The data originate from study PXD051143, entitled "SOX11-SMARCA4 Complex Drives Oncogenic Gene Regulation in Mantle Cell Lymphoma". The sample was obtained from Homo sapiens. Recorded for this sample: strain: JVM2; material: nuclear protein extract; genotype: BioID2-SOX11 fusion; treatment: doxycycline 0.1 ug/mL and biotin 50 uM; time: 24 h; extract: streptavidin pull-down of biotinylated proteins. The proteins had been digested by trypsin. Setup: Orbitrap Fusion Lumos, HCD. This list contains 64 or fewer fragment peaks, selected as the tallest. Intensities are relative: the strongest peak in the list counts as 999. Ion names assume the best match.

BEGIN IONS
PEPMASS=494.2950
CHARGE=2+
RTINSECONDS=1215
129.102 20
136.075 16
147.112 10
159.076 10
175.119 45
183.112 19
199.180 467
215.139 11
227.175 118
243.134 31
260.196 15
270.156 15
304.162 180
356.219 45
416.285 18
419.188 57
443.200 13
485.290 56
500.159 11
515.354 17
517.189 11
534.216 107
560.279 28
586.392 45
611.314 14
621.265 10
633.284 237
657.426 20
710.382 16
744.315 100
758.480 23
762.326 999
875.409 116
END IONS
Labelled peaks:
m/z 147.112: y1
m/z 260.196: y2
m/z 416.285: y4
m/z 515.354: y5
m/z 586.392: y6
m/z 657.426: y7
m/z 758.480: y8
m/z 129.102: y1-H2O
m/z 611.314: b7-H2O
m/z 710.382: b8-H2O
m/z 485.290: precursor-H2O++
Peptide call: QTTAAVGVLK
Confidence in the match: strong
Modifications: none; Calculated mass: 986.5760 Da; Precursor mass error: -0.6 ppm; Matched intensity: 9%; Cleavages seen: 7 of 9; From protein: Lysine-specific demethylase RSBN1L (RSBN1L, Q6PCB5); Protein positions: 582-591; Protein's organism: Homo sapiens; Measured neutral mass: 986.575 Da